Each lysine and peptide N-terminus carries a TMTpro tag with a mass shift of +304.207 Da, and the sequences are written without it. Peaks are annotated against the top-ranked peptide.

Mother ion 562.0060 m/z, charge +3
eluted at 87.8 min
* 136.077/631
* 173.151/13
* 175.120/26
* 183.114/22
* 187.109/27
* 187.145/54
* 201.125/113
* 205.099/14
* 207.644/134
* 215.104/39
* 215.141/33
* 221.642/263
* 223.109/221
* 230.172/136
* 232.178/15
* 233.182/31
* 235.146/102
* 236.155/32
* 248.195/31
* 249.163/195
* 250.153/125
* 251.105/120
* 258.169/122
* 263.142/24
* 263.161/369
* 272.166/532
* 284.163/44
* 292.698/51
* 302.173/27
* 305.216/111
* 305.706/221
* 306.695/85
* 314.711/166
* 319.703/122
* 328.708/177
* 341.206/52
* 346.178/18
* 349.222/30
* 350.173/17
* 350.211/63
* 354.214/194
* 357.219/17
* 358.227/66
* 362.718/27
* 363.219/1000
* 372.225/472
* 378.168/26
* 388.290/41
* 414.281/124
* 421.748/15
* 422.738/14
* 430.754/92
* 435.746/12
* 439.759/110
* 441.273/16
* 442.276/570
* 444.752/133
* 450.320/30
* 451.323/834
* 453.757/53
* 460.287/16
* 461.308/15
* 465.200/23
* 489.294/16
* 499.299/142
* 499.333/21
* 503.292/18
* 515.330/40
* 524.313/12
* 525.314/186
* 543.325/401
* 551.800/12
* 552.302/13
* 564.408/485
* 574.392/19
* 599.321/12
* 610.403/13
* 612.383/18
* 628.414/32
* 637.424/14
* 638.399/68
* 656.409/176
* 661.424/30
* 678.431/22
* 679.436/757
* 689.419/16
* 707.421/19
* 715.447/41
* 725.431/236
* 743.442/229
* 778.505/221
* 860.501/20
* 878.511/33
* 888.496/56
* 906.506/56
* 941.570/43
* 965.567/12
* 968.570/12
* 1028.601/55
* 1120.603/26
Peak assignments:
ion	m/z
b4-H2O 2+	363.219
y1	451.323
y3	679.436
imm(Y)	136.077
b1	442.276
b2 2+	272.166
y2	564.408
b4 2+	372.225
b2	543.325
b2-H2O 2+	263.161
b1 2+	221.642
b4-H2O	725.431
b4	743.442
internal-SY-CO	223.109
y4	778.505
b2-H2O	525.314
b3 2+	328.708
b3	656.409
b5-H2O 2+	444.752
a1	414.281
b3-H2O 2+	319.703
internal-SY	251.105
internal-LS	201.125
tag ion	305.216
internal-YV-CO	235.146
b3-H2O	638.399
b5-H2O	888.496
b5	906.506
y6	1028.601
internal-TL-CO	187.145
b5 2+	453.757
internal-TLS-H2O	284.163
y5	941.570
a4	715.447
a2	515.330
internal-VD	215.104
internal-TL	215.141
a5	878.511
a3	628.414
y3-H2O	661.424
internal-VD-CO	187.109
internal-TLS	302.173
internal-YVD	378.168
b7	1120.603
internal-YV	263.142
internal-SYVD	465.200
internal-LS-H2O	183.114
b6 2+	503.292
internal-SYV	350.173
b7-H2O 2+ isotope	552.302
b7-H2O 2+	551.800
Top hit: HTLSYVDIK [99%]
Modifications: only the fixed ones; Theoretical neutral mass: 1682.9853 Da; Precursor error: +6.5 ppm; Source protein: Succinate dehydrogenase [ubiquinone] flavoprotein subunit, mitochondrial (Sdha, Q8K2B3); Residues: 625-633; Protein's organism: Mus musculus; Precursor neutral mass: 1682.996 Da; Order taken from the database: none

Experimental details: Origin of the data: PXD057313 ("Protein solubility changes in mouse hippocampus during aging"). Organism(s): Mus musculus. Sample details: run type: fraction series; material: hippocampus; fraction: 6. The protease here was trypsin. Acquisition details: instrument Orbitrap Exploris 480, fragmentation HCD.